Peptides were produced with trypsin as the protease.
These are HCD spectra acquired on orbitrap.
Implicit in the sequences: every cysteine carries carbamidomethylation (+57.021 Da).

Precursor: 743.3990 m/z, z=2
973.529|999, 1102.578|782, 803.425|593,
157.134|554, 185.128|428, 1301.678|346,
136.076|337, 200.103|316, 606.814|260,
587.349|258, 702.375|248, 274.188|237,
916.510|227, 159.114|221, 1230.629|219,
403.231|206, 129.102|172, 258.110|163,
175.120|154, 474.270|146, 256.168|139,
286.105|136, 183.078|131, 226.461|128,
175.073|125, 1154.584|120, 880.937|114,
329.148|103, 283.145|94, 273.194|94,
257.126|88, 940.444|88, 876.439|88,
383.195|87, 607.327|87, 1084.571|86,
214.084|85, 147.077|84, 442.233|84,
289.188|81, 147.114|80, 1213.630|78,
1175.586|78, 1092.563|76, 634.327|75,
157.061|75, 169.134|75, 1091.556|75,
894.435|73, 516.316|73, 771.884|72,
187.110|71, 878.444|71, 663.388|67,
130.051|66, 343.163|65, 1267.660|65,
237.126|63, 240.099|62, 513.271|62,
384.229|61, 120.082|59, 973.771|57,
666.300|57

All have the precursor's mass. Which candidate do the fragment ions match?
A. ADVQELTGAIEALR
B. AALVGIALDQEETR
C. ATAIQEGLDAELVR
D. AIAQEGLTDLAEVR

Candidate D. Matches among the b and y ions: 1 for A, 3 for B, 5 for C and 16 for D.

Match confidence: 0.99
Peaks accounted for:
ion	m/z
y1	175.12
y2	274.19
y3	403.23
y4	474.27
y5	587.35
y6	702.38
y7	803.43
y8	916.51
y9	973.53
y10	1102.58
y11	1230.63
y12	1301.68
b2	185.13
b3	256.17
b4	384.23
b5	513.27
y10-H2O	1084.57
y11-NH3	1213.63
y11-H2O(2+)	606.81
a2	157.13
AQ internal	200.10
QE-H2O internal	240.10
QE internal	258.11
AQE internal	329.15
IAQE internal	442.23